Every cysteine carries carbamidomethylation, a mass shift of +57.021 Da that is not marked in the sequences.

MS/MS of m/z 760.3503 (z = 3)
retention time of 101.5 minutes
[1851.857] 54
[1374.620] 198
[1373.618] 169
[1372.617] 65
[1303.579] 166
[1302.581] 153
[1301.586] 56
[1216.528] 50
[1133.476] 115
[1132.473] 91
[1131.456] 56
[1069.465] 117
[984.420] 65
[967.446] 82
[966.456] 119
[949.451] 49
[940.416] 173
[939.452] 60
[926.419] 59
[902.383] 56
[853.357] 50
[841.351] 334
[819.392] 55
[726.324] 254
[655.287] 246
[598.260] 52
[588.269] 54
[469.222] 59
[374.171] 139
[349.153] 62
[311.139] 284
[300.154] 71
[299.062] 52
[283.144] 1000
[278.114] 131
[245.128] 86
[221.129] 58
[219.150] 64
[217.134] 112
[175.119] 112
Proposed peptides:
- IGELFDSGFPFEVDAGEMYR (99%)
Modified residues: none; Molecular formula: C104H147N23O33S; Precursor error: +1.7 ppm; Intensity explained: 35%; Cleavages seen: 12 of 19; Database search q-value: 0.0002; Observed mass: 2278.029 Da; Order not fixed by the main ion series: I1-E3, L4-G8, M18-Y19
Interpreted peaks: 175.119 = y1; 300.154 = b3; 374.171 = PFE internal; 469.222 = y3; 588.269 = PFEVD internal; 598.260 = y4; 655.287 = y5; 726.324 = y6; 819.392 = b8; 841.351 = y7; 940.416 = y8; 966.456 = b9; 1069.465 = y9; 1216.528 = y10

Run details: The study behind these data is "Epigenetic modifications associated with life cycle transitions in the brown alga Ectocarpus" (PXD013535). The sample material stems from Ectocarpus siliculosus. Experimental condition: strain: Ec32; material: histones from isolated nuclei; extract: acid-extracted histones, SDS-PAGE gel band, protease digest. Peptides were generated by digestion with trypsin. MS2 spectra: HCD, acquired on Q Exactive HF-X.